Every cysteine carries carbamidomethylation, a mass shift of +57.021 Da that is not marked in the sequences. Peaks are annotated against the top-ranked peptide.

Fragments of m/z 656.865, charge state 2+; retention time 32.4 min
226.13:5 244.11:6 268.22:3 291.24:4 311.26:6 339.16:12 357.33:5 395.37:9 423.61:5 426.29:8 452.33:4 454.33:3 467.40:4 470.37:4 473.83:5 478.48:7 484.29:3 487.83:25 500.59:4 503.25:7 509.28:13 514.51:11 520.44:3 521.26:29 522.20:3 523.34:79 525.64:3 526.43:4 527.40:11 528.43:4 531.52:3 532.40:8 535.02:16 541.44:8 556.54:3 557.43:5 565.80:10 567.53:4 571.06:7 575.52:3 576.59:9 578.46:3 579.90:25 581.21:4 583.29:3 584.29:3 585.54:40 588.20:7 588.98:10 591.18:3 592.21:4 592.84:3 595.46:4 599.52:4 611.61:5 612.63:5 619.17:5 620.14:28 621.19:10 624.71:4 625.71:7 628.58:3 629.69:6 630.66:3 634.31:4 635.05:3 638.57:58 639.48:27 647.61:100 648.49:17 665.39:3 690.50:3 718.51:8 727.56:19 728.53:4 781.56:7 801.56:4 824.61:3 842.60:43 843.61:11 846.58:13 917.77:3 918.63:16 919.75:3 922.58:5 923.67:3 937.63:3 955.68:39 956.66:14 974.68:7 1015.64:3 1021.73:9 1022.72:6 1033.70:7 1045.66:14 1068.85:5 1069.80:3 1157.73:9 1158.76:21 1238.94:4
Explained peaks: 647.61 precursor-18^2, 523.34 b8^2, 579.90 b9^2, 487.83 b7^2, 1158.76 b9, 918.63 y7, 1045.66 b8, 846.58 b6, 514.51 b4-18 or b8-18^2, 395.37 b3, 718.51 b5, 532.40 b4, 1033.70 y8, 781.56 y6, 974.68 b7, 595.46 y5, 467.40 y4, 578.46 y5-17, 1015.64 y8-18, 690.50 a5, 919.75 y7 isotope
Peptide: IR(+10)DHWQQALK(+8)
Certainty: 99%
Modified residues: a heavy SILAC label on R2 and a heavy SILAC label on K10
Explained intensity: 35%
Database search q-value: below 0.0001
Protein: YhaN AAA domain-containing protein (NWMN_1735, A0A0H3K8Z9)
Taxon: Staphylococcus aureus

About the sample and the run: Sample source (organism): Staphylococcus aureus subsp. aureus str. Newman. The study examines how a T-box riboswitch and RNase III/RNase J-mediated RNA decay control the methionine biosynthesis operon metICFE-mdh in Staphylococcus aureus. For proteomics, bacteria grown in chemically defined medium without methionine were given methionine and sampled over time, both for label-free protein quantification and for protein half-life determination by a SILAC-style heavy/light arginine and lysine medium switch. Digestion was done with trypsin. The spectra were recorded with CID fragmentation. Fragments were measured at unit resolution, so match them within 0.5 m/z.